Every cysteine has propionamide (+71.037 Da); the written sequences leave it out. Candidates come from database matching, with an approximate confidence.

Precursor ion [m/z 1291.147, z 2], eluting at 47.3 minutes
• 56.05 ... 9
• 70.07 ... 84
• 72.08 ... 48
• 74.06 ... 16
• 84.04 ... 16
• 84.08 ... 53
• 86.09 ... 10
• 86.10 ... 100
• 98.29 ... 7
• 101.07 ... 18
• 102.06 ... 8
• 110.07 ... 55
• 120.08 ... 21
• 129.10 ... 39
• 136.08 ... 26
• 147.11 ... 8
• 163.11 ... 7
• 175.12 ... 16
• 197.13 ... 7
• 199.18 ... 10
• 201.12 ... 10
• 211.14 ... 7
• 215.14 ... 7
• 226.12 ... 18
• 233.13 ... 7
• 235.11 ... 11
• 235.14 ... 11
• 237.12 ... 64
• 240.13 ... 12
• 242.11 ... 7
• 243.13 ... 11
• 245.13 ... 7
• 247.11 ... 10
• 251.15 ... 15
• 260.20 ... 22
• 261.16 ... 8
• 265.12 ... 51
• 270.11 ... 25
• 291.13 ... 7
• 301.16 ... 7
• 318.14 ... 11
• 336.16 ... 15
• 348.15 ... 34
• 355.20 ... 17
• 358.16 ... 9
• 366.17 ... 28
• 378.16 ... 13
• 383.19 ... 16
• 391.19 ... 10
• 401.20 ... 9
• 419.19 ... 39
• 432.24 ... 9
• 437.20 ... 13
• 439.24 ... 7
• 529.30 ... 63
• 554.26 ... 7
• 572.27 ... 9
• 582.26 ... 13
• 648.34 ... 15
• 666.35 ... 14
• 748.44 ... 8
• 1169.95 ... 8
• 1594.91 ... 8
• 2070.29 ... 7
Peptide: TYTAYVDLEKDFAAEVVHPGDLK
Conf.: fairly high, 90%
Modifications: none
Chemical formula: C118H177N27O38
Bond coverage: 8 of 22
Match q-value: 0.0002
Protein match: Tyrosine--tRNA ligase, cytoplasmic (YARS1, P54577)
Residues: 288-310
Matched peaks:
| m/z | ion |
|---|---|
| 147.11 | y1 |
| 260.20 | y2 |
| 432.24 | y4 |
| 529.30 | y5 |
| 666.35 | y6 |
| 265.12 | b2 |
| 366.17 | b3 |
| 437.20 | b4 |
| 129.10 | y1-H2O |
| 648.34 | y6-H2O |
| 247.11 | b2-H2O |
| 348.15 | b3-H2O |
| 419.19 | b4-H2O |
| 582.26 | b5-H2O |
| 74.06 | a1 |
| 237.12 | a2 |
| 215.14 | int LE-CO |
| 235.11 | int AY |
| 243.13 | int LE |
| 270.11 | int PGD |
| 318.14 | int YTA-H2O |
| 336.16 | int YTA |
| 378.16 | int YVD |
| 383.19 | int PGDL |
| 391.19 | int KDF |
| 70.07 | P immonium |
| 72.08 | V immonium |
| 84.04 | E-H2O immonium |
| 84.08 | K-NH3 immonium |
| 86.10 | L/I immonium |
| 102.06 | E immonium |
| 110.07 | H immonium |
| 120.08 | F immonium |
| 136.08 | Y immonium |

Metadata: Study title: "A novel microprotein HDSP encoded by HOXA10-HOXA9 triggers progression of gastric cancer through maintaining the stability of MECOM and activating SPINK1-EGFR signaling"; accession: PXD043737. Species of origin: Homo sapiens. Protease used: trypsin. Instrument and fragmentation method: Q Exactive HF, HCD.